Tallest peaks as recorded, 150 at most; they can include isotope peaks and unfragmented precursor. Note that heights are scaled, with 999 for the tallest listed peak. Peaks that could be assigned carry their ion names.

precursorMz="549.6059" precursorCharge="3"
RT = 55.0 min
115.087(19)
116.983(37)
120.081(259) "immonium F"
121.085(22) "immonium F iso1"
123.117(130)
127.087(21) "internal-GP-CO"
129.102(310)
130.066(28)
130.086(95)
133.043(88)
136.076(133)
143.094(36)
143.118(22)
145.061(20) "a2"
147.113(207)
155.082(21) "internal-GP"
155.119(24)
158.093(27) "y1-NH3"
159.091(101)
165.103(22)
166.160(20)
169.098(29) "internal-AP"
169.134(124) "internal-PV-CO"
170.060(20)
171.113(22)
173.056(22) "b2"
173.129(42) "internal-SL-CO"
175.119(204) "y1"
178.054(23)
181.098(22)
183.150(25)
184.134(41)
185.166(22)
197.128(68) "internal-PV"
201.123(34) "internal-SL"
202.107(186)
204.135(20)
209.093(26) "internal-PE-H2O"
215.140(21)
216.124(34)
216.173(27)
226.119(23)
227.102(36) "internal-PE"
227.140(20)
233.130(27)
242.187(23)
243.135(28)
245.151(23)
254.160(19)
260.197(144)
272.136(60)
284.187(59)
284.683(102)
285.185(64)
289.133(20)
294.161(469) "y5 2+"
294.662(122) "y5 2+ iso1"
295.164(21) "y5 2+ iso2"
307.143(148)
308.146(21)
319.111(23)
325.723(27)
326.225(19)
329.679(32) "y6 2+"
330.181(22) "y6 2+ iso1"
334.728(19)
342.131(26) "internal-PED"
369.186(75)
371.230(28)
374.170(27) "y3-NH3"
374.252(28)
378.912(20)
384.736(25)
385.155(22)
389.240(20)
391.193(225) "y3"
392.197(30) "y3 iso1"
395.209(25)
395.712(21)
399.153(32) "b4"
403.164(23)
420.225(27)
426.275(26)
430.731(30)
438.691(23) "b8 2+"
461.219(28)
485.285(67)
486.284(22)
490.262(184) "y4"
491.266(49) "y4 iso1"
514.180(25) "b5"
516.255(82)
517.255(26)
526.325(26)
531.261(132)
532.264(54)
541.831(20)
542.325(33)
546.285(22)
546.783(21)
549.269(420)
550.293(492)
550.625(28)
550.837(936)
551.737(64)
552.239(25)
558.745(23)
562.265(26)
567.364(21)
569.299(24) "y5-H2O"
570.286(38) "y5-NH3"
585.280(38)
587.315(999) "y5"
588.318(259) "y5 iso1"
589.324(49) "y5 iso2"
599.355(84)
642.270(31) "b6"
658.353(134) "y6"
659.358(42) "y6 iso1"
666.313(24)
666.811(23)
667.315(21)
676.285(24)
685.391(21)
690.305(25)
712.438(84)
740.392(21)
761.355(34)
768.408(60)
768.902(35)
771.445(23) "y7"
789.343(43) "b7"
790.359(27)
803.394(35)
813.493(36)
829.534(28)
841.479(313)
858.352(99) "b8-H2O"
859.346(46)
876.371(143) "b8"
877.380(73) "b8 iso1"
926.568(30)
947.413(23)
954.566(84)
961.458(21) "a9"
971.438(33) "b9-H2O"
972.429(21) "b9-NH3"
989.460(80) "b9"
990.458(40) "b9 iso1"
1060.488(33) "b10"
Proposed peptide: DGPEDKFSLAPVSER (prob. 99%)
Modifications: none
Theoretical neutral mass: 1645.7948 Da
Error: +0.7 ppm
Species: Ectocarpus siliculosus
Precursor neutral mass: 1645.796 Da
Residues whose order the peaks leave open: D1-G2, P3-E4, S13-E14

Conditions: In terms of species, the sample is from Ectocarpus siliculosus. Recorded for this sample: strain: Ec32; material: histones from isolated nuclei; extract: acid-extracted histones, SDS-PAGE gel band, protease digest. Peptides were generated by digestion with trypsin. The instrument was Q Exactive HF-X, and the fragmentation method was HCD.